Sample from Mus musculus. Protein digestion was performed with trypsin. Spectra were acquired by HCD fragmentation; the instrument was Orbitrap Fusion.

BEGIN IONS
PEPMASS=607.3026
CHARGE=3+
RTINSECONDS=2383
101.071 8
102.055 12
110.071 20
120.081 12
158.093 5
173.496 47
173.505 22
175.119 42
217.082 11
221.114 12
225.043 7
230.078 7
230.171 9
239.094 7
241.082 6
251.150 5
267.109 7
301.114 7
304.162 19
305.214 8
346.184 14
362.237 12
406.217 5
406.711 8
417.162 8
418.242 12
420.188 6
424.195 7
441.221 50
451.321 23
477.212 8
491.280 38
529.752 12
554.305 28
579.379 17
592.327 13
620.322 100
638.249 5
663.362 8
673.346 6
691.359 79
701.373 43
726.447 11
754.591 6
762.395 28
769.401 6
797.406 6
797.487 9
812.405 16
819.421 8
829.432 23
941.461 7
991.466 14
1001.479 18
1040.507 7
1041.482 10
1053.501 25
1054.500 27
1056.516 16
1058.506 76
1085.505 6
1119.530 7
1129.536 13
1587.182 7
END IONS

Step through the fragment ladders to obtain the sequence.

Precursor at m/z 607.3026 and 3+, hence neutral mass 1818.886 Da.

The y series goes from the C-terminus, and its starting value is water plus a proton (19.018):
y1 175.119: +156.101 = R
y2 304.162: +129.043 = E
y3 441.221: +137.059 = H
y4 554.305: +113.084 = L/I
y5 701.373: +147.068 = F
y6 829.432: +128.059 = Q
y8 1001.479: +172.047 = perhaps D + G (order unknown)
y9 1058.506: +57.027 = G
y10 1129.536: +71.030 = A
Taking the last y ion from MH+ leaves 690.36 = a stretch of undetermined residues

For the b series, read from the N-terminus and start from a proton (1.007):
b1 362.237: +361.230 = G with the terminal +304.21
b2 491.280: +129.043 = E
b3 620.322: +129.042 = E
b4 691.359: +71.037 = A
b5 762.395: +71.036 = A
b6 819.421: +57.026 = G
b8 991.466: +172.045 = perhaps D + G (order unknown)
b9 1119.530: +128.064 = Q

So far the sequence reads [TMTpro]-GEEAAG{172.045}QFLHER, with masses in place of the unread parts. Mass does not tell L from I, so L stands for either.

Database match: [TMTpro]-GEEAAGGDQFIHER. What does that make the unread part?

GD accounts for the 172.045 gap (calc. 172.048).
The peptide's calculated mass is 1818.882 Da.

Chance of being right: 99%
Ions assigned: 175.119 = y1+; 304.162 = y2+; 441.221 = y3+; 221.114 = y3++; 554.305 = y4+; 701.373 = y5+; 829.432 = y6+; 1001.479 = y8+; 1058.506 = y9+; 529.752 = y9++; 1129.536 = y10+; 362.237 = b1+; 491.280 = b2+; 620.322 = b3+; 691.359 = b4+; 762.395 = b5+; 819.421 = b6+; 991.466 = b8+; 1119.530 = b9+; 158.093 = y1-NH3+; 424.195 = y3-NH3+; 812.405 = y6-NH3+; 406.217 = y6-H2O++; 406.711 = y6-NH3++; 1041.482 = y9-NH3+; 673.346 = b4-H2O+; 592.327 = a3+; 663.362 = a4+; 230.078 = internal GGD; 251.150 = internal IH; 267.109 = internal HE; 301.114 = internal GDQ; 101.071 = imm(Q); 102.055 = imm(E); 110.071 = imm(H); 120.081 = imm(F); 305.214 = whole tag